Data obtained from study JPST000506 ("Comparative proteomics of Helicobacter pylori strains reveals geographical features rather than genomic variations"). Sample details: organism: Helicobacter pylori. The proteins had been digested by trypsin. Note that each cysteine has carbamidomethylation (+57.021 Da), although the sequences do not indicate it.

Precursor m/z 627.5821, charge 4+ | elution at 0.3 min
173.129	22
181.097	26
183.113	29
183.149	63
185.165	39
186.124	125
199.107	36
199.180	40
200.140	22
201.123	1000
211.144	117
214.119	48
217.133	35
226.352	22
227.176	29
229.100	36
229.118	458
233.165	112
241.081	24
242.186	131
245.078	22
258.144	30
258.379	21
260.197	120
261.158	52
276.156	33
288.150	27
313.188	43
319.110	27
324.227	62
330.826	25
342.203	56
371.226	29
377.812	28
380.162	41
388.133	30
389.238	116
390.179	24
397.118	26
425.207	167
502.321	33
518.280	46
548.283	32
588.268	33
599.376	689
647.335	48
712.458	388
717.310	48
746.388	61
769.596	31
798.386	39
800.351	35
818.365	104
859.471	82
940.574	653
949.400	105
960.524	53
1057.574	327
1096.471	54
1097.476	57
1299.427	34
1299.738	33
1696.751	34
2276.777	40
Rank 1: MRHYETMFILKPTLVEEEIK
ID confidence: 0.99
Calculated mass: 2506.2964 Da
Share of listed intensity explained: 27%
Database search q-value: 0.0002
Protein match: Small ribosomal subunit protein bS6 (rpsF, P56013)
Protein's organism: Helicobacter pylori
Order not fixed by the main ion series: M1-R2, I9-K11, I19-K20
Matched peaks:
173.129	22 (unassigned)
181.097	26 (unassigned)
183.113	29 (unassigned)
183.149	63 (unassigned)
185.165	39 (unassigned)
186.124	125 (unassigned)
199.107	36 (unassigned)
199.180	40 (unassigned)
200.140	22 (unassigned)
201.123	1000 (unassigned)
211.144	117 (unassigned)
214.119	48 (unassigned)
217.133	35 (unassigned)
226.352	22 (unassigned)
227.176	29 (unassigned)
229.100	36 (unassigned)
229.118	458 (unassigned)
233.165	112 (unassigned)
241.081	24 (unassigned)
242.186	131 (y2-18)
245.078	22 (unassigned)
258.144	30 (unassigned)
258.379	21 (unassigned)
260.197	120 (y2)
261.158	52 (unassigned)
276.156	33 (unassigned)
288.150	27 (b2)
313.188	43 (unassigned)
319.110	27 (unassigned)
324.227	62 (unassigned)
330.826	25 (unassigned)
342.203	56 (internal LVE)
371.226	29 (y3-18)
377.812	28 (unassigned)
380.162	41 (internal TMF)
388.133	30 (internal EEE)
389.238	116 (y3)
390.179	24 (unassigned)
397.118	26 (unassigned)
425.207	167 (b3)
502.321	33 (unassigned)
518.280	46 (y4)
548.283	32 (unassigned)
588.268	33 (b4)
599.376	689 (unassigned)
647.335	48 (y5)
712.458	388 (unassigned)
717.310	48 (b5)
746.388	61 (y6)
769.596	31 (unassigned)
798.386	39 (unassigned)
800.351	35 (b6-18)
818.365	104 (b6)
859.471	82 (y7)
940.574	653 (unassigned)
949.400	105 (b7)
960.524	53 (y8)
1057.574	327 (y9)
1096.471	54 (b8)
1097.476	57 (b8 iso1)
1299.427	34 (unassigned)
1299.738	33 (unassigned)
1696.751	34 (unassigned)
2276.777	40 (unassigned)